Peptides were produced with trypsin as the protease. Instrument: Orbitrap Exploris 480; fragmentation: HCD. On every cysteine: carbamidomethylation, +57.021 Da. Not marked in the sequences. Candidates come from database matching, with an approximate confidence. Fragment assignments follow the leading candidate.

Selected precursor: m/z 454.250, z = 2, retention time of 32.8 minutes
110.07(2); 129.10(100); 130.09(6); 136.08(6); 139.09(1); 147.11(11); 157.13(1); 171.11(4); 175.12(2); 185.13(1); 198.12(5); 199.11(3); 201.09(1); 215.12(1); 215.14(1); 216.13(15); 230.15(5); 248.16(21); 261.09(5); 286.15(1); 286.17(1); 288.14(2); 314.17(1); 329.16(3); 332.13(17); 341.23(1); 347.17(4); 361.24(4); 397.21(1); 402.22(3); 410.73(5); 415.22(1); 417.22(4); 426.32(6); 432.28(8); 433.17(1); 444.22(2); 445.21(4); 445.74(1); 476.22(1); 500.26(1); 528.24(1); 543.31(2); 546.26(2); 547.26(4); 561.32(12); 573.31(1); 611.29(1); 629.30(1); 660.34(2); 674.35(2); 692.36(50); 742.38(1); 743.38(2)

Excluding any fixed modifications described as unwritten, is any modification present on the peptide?
Negative.

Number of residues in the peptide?
Its length is 8 residues.

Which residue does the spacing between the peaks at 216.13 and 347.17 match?
A difference of 131.04 is observed; it matches methionine (M), residue mass 131.04.

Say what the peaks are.
129.10 → y1-H2O
130.09 → y1-NH3
147.11 → y1
157.13 → AI-CO internal
185.13 → AI internal
198.12 → b2-H2O
199.11 → b2-NH3
201.09 → EA internal
215.14 → IT internal
216.13 → b2
230.15 → y2-H2O
248.16 → y2
261.09 → ME internal
286.17 → AIT internal
314.17 → EAI internal
329.16 → b3-H2O
332.13 → MEA internal
347.17 → b3
361.24 → y3
402.22 → y7-NH3^2
410.73 → y7^2
415.22 → EAIT internal
432.28 → y4
445.21 → MEAI internal
445.74 → precursor-NH3^2
476.22 → b4
543.31 → y5-H2O
547.26 → b5
561.32 → y5
660.34 → b6
674.35 → y6-H2O
692.36 → y6
743.38 → b7-H2O

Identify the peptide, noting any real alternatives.
SKMEAITK (secure)

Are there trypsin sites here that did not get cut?
1 missed, following K2.

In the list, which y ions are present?
y1, y2, y3, y4, y5, y6 and y7.